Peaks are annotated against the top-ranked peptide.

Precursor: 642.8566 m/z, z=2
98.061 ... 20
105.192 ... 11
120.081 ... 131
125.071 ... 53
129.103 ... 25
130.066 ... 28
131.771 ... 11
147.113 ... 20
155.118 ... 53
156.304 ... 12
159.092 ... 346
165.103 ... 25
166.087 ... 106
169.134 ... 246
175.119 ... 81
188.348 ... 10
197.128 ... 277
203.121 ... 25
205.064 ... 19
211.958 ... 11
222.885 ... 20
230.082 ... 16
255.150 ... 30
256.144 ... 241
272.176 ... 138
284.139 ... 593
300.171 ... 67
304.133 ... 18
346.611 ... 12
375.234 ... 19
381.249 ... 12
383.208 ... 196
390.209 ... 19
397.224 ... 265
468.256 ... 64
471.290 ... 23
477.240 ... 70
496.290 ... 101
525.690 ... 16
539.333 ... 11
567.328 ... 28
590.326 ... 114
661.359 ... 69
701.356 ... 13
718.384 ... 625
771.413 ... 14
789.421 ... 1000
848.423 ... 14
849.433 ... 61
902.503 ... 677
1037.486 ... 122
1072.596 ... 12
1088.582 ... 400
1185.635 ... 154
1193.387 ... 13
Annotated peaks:
immonium W 159.092
a2 169.134
y1 175.119
b2 197.128
internal PW-28 256.144
internal WL-28 272.176
internal PW 284.139
internal WL 300.171
b3 383.208
y3 390.209
internal PWL 397.224
internal PWLA 468.256
y4 477.240
b4 496.290
a5 539.333
b5 567.328
y5 590.326
y6 661.359
y7-17 701.356
y7 718.384
y8-18 771.413
y8 789.421
y9 902.503
y10 1088.582
y11 1185.635
Proposed peptide: VPWLAGAISSQR
Posterior probability: 99%
Mods: none
Mass error: +0.0 ppm
Intensity explained: 86%
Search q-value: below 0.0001
Protein: Copper resistance protein CopC/CopD (NVIE_014310, A0A060HR63)

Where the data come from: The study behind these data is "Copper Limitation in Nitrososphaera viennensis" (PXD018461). The sample comes from Nitrososphaera viennensis EN76. Experimental condition: strain: EN76; material: cells; treatment: copper limitation (TETA chelator); time: 13 days; extract: TRIzol protein extract. Peptides were produced with trypsin as the protease. Measured on Q Exactive Plus. These are deconvoluted peaks, so an ion of higher charge, the precursor included, can appear at its 1+ m/z.